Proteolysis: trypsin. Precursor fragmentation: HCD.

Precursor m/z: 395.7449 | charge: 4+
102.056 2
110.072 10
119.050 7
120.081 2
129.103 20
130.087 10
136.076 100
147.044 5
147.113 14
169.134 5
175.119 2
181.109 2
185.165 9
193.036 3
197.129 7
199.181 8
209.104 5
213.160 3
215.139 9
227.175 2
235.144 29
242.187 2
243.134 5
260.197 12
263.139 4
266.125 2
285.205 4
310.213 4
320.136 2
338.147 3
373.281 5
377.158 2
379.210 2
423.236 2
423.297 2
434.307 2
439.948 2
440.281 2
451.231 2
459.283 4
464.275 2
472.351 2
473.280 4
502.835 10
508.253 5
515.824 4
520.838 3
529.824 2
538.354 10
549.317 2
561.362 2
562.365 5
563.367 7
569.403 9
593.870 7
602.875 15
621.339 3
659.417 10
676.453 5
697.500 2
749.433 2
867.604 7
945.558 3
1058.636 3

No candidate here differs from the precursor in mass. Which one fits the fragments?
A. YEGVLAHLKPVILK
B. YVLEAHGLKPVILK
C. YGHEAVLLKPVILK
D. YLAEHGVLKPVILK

YVLEAHGLKPVILK, labeled B. Matches (b and y ions) = 7 for A, 15 for B, 7 for C and 7 for D.

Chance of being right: 99%
Peak identities:
y1+	147.113
y2+	260.197
y3+	373.281
y4+	472.351
y5+	569.403
y5++	285.205
y6+	697.500
y8+	867.604
y8++	434.307
y9++	502.835
y10++	538.354
y11++	602.875
y12++	659.417
y12+++	439.948
b2+	263.139
y1-H2O+	129.103
y1-NH3+	130.087
y2-H2O+	242.187
y11-H2O++	593.870
a2+	235.144
int PV-CO	169.134
int AH-CO	181.109
int VL-CO	185.165
int PV	197.129
int IL-CO	199.181
int AH	209.104
int VL	213.160
int LE-CO	215.139
int IL	227.175
int LE	243.134
int AHG	266.125
int PVI	310.213
int EAH-H2O	320.136
int EAH	338.147
int AHGL	379.210
int PVIL	423.297
int LEAH	451.231
imm. E	102.056
imm. H	110.072
imm. Y	136.076
y12+++ 13C	440.281